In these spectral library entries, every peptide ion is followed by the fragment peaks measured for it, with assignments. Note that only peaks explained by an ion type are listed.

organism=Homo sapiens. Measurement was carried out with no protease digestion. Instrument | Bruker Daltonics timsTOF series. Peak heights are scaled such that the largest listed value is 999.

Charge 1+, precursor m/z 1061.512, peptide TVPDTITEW
[296.12]=42 = internal PDT-H2O
[314.13]=66 = internal PDT
[427.21]=134 = internal PDTI
[445.22]=41 = internal TITE
[496.23]=32 = b5-H2O
[528.26]=158 = internal PDTIT
[548.25]=38 = y4
[609.32]=157 = b6-H2O
[627.33]=105 = b6
[657.30]=252 = internal PDTITE
[710.37]=74 = b7-H2O
[728.38]=29 = b7
[839.41]=177 = b8-H2O
[843.38]=88 = y7-H2O
[857.42]=89 = b8
[861.40]=999 = y7
Estimated probability: 99%

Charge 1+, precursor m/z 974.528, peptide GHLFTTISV
[308.17]=786 = b3
[455.23]=599 = b4
[538.28]=267 = b5-H2O
[556.28]=999 = b5
[639.32]=879 = b6-H2O
[657.33]=499 = b6
[742.41]=388 = a7
[752.40]=890 = b7-H2O
[770.41]=605 = b7
[839.44]=483 = b8-H2O
[857.45]=547 = b8
Estimated probability: 99%

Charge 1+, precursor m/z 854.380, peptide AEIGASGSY
[269.11]=94 = y2
[326.14]=156 = y3
[371.18]=257 = b4
[395.14]=95 = y4-H2O
[442.22]=251 = b5
[466.20]=129 = y5-H2O
[484.22]=316 = y5
[511.24]=172 = b6-H2O
[523.22]=198 = y6-H2O
[529.26]=377 = b6
[541.24]=541 = y6
[568.26]=113 = b7-H2O
[586.28]=288 = b7
[636.29]=146 = y7-H2O
[654.30]=999 = y7
[673.30]=199 = b8
[836.38]=720 = precursor-H2O
Estimated probability: 99%

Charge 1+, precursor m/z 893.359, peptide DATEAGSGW
[388.15]=391 = y4-H2O
[406.16]=230 = y4
[417.15]=254 = b4
[459.19]=222 = y5-H2O
[470.17]=366 = b5-H2O
[477.20]=376 = y5
[488.20]=539 = b5
[527.20]=472 = b6-H2O
[545.22]=538 = b6
[606.24]=542 = y6
[614.23]=647 = b7-H2O
[632.25]=620 = b7
[671.26]=999 = b8-H2O
[689.27]=458 = b8
[707.30]=261 = y7
[875.35]=261 = precursor-H2O
Estimated probability: 99%

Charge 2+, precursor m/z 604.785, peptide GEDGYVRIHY
[319.13]=61 = y2
[511.75]=38 = y8^2
[588.32]=204 = y4
[670.36]=61 = y5-NH3
[687.39]=419 = y5
[777.34]=273 = b7
[850.44]=159 = y6
[862.44]=268 = a8
[890.43]=268 = b8
[907.47]=526 = y7
[999.49]=247 = a9
[1005.47]=70 = y8-NH3
[1022.50]=618 = y8
[1027.49]=213 = b9
[1151.54]=77 = y9
[1208.56]=999 = precursor
Estimated probability: 99%

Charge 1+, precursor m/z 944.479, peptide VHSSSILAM
[324.16]=137 = b3
[393.18]=98 = b4-H2O
[411.19]=79 = b4
[480.22]=225 = b5-H2O
[498.23]=371 = b5
[583.32]=203 = a6
[593.29]=574 = b6-H2O
[611.31]=585 = b6
[706.39]=116 = b7-H2O
[724.39]=999 = b7
[767.43]=162 = a8
[777.41]=77 = b8-H2O
[795.42]=538 = b8
[845.42]=209 = y8
[926.48]=161 = precursor-H2O
Estimated probability: 99%